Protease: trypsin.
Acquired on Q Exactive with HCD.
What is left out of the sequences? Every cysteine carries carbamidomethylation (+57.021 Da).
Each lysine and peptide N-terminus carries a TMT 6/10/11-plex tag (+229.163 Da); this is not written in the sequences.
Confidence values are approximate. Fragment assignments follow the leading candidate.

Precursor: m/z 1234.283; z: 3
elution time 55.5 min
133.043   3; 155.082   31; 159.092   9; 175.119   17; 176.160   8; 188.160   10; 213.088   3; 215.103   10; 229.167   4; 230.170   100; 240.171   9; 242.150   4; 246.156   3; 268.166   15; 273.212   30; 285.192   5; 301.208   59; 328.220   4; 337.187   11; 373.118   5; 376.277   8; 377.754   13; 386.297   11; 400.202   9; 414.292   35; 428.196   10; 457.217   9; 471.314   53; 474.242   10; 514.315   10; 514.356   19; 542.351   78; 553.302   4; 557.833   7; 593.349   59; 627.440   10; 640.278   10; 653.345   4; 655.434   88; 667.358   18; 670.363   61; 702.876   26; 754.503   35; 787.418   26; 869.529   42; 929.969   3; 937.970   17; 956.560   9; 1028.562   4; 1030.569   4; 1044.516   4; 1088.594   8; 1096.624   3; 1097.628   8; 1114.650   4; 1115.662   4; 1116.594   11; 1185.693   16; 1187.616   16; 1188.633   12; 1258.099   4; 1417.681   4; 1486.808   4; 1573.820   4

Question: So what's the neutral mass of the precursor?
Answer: Applying (m/z − 1.00728) × 3 yields 3699.827 Da.

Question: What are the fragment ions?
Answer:
- Imm-C(cam), 133.043
- internal PG, 155.082
- Imm-W, 159.092
- y1+, 175.119
- internal PD, 213.088
- internal VD, 215.103
- whole tag, 230.170
- internal LGA, 242.150
- y2+, 246.156
- internal PGL, 268.166
- a1+, 273.212
- b1+, 301.208
- internal CPD, 373.118
- a2+, 386.297
- b2+, 414.292
- internal PGLC, 428.196
- y4-NH3+, 457.217
- b3+, 471.314
- y4+, 474.242
- y7++, 514.315
- a4+, 514.356
- b4+, 542.351
- y8++, 557.833
- y9++, 593.349
- a5+, 627.440
- internal PGLCPD, 640.278
- b5+, 655.434
- y6+, 670.363
- b6+, 754.503
- y12++, 787.418
- b7+, 869.529
- y14++, 937.970
- b8+, 956.560
- a9+, 1088.594
- y8-NH3+, 1097.628
- y8+, 1114.650
- y8+ M+1, 1115.662
- b9+, 1116.594
- y9+, 1185.693
- y11+, 1486.808
- y12+, 1573.820

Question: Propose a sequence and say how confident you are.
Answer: ALGALVDSCAPGLCPDWDSWDASKPVNNAR 0.99

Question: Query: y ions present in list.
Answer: y1, y2, y4, y6, y7, y8, y9, y11, y12 and y14.

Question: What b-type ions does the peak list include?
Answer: b1, b2, b3, b4, b5, b6, b7, b8 and b9.

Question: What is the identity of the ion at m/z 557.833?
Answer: m/z 557.833 is due to y8++, that is, the last 8 residues (SKPVNNAR), charge 2+.

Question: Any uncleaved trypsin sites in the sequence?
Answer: None were missed.